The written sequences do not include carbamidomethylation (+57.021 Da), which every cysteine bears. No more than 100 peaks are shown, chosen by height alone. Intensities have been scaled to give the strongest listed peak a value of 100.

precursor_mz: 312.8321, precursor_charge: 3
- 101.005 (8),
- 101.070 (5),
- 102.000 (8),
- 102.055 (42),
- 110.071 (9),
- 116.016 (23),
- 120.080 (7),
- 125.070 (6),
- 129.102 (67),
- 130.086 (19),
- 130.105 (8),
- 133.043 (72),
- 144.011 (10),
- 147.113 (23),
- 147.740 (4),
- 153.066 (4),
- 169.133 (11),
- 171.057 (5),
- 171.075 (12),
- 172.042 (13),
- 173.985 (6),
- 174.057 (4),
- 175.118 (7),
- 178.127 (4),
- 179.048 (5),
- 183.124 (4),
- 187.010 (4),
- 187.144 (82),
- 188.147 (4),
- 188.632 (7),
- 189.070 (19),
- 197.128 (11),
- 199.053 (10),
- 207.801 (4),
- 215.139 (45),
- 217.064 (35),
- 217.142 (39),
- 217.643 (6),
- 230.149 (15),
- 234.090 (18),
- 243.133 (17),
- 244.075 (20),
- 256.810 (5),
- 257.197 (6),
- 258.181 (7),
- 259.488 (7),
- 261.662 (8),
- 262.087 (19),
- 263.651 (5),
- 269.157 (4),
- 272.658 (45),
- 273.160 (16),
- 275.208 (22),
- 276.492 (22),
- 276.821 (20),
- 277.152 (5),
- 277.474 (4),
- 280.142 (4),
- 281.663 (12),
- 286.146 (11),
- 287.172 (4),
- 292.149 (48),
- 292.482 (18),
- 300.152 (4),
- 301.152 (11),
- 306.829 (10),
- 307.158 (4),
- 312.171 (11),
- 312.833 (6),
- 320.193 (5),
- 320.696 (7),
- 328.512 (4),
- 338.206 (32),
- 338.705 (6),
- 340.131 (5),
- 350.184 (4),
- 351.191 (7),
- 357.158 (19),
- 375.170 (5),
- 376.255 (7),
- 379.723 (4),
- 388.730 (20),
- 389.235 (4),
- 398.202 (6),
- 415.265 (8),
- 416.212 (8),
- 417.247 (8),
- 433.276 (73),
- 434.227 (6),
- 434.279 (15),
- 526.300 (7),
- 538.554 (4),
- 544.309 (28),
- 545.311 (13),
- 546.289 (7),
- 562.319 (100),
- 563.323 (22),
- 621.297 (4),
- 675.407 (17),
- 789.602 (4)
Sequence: CTLEGTKK - 0.99
Modified residues: only the fixed ones
Elemental formula: C38H69N11O14S
Calculated mass: 935.4746 Da
Share of listed intensity explained: 68%
Source protein: SPARC (SPARC, P09486)
Observed mass: 935.474 Da
Stretches of unproven order: none
Fragment matches:
* 147.113 = y1
* 275.208 = y2
* 376.255 = y3
* 188.632 = y3^2+
* 433.276 = y4
* 217.142 = y4^2+
* 562.319 = y5
* 281.663 = y5^2+
* 675.407 = y6
* 338.206 = y6^2+
* 388.730 = y7^2+
* 259.488 = y7^3+
* 262.087 = b2
* 375.170 = b3
* 129.102 = y1-18
* 130.086 = y1-17
* 257.197 = y2-18
* 258.181 = y2-17
* 415.265 = y4-18
* 544.309 = y5-18
* 272.658 = y5-18^2+
* 379.723 = y7-18^2+
* 244.075 = b2-18
* 357.158 = b3-18
* 133.043 = a1
* 234.090 = a2
* 306.829 = precursor-18^3+
* 307.158 = precursor-17^3+
* 312.833 = precursor^3+
* 187.144 = internal-TL-28
* 197.128 = internal-TL-18
* 215.139 = internal-TL
* 230.149 = internal-TK
* 243.133 = internal-LE
* 287.172 = internal-GTK
* 416.212 = internal-EGTK
* 102.055 = E immonium
* 130.105 = y1-18 isotope
* 188.147 = internal-TL-28 isotope
* 217.643 = y4^2+ isotope
* 273.160 = y5-18^2+ isotope
* 338.705 = y6^2+ isotope
* 389.235 = y7^2+ isotope
* 434.279 = y4 isotope
* 545.311 = y5-18 isotope
* 563.323 = y5 isotope

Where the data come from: Sample source (organism): Homo sapiens. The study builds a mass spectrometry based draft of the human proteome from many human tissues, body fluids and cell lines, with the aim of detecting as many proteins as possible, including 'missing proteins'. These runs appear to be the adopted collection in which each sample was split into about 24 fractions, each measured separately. Digestion: trypsin. Fragmented by HCD.